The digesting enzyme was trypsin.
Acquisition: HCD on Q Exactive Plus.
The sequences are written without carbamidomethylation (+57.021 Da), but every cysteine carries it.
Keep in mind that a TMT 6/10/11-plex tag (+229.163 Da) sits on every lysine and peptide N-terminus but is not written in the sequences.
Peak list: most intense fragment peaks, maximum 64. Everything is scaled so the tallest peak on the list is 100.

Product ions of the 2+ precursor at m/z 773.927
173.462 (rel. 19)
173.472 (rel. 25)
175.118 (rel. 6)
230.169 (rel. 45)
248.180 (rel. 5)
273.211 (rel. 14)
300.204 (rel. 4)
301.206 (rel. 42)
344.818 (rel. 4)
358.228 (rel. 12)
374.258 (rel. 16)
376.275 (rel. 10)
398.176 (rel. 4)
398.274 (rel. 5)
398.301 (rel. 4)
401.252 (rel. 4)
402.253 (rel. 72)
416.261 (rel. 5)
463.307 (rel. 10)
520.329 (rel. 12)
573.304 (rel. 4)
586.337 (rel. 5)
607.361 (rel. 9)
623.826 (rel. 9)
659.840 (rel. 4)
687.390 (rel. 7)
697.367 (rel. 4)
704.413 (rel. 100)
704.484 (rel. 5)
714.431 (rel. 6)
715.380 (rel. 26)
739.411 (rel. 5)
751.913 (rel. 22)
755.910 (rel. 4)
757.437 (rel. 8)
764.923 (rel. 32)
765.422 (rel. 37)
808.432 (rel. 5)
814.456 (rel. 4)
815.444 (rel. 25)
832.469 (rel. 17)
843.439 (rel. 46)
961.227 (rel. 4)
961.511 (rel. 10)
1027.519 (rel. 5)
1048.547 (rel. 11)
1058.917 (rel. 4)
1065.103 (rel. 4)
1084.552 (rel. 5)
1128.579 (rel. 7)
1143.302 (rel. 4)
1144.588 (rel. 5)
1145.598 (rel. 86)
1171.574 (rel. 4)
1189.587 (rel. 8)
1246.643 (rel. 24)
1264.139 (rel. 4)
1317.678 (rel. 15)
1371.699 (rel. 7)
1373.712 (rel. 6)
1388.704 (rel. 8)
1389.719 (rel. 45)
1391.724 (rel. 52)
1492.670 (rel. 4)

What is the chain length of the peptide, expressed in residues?
Number of residues: 11.

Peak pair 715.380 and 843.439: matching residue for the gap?
The gap amounts to 128.059; the matching residue is glutamine (Q) at residue mass 128.059.

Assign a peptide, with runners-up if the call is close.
{"ATPSEQPSGSK": 0.99}

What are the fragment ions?
cleaved tag at 230.169, a1 at 273.211, b1 at 301.206, a2 at 374.258, y1 at 376.275, b2 at 402.253, y2 at 463.307, y3 at 520.329, y9^2+ at 573.304, b4 at 586.337, y4 at 607.361, y10^2+ at 623.826, y5-NH3 at 687.390, b5-H2O at 697.367, y5 at 704.413, b5 at 715.380, p-H2O^2+ at 764.923, p-H2O^2+ isotope at 765.422, y6-H2O at 814.456, y6-NH3 at 815.444, y6 at 832.469, b6 at 843.439, y7 at 961.511, b8 at 1027.519, y8 at 1048.547, b9 at 1084.552, y9-NH3 at 1128.579, y9 at 1145.598, b10 at 1171.574, y10 at 1246.643

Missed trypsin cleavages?
None.

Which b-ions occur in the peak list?
b1, b2, b4, b5, b6, b8, b9 and b10.